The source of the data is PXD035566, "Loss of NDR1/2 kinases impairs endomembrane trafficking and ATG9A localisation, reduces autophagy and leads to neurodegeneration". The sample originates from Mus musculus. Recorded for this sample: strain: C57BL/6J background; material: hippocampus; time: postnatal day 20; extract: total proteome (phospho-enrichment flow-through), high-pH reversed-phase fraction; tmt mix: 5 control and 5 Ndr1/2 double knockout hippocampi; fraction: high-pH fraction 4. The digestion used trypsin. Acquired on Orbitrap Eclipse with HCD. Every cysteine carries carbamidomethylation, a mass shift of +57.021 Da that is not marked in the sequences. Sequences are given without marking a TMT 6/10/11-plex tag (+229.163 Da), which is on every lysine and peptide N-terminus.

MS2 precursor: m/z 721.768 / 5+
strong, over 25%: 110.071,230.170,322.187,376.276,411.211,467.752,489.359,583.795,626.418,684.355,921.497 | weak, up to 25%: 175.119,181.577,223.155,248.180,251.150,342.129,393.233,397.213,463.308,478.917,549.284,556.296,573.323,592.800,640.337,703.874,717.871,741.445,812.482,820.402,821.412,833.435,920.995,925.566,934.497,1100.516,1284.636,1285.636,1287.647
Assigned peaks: imm H 110.071, HL-CO internal 223.155, whole tag 230.170, HL internal 251.150, HLA internal 322.187, PED internal 342.129, y1+ 376.276, b1+ 393.233, b4++ 411.211, b5++ 467.752, b9+++ 478.917, y2+ 489.359, b6++ 549.284, b2+ 556.296, b7-H2O++ 583.795, b7++ 592.800, y3+ 626.418, b8-H2O++ 640.337, b3+ 684.355, b9++ 717.871, y4+ 741.445, y5+ 812.482, b4+ 821.412, y6+ 925.566, b5+ 934.497
Peptide matches: {"YYQHLYSIHLAEQPEDSTM[+15.9949]QLADHIK": "99%"}
Modifications: oxidation on M19 | Chemical formula: C156[13C]8H248N38[15N]2O49S | Calculated mass: 3603.8074 Da | From protein: Dynactin subunit 1 (Dctn1, O08788) | Order not fixed by the main ion series: I8-H9, L10-Q20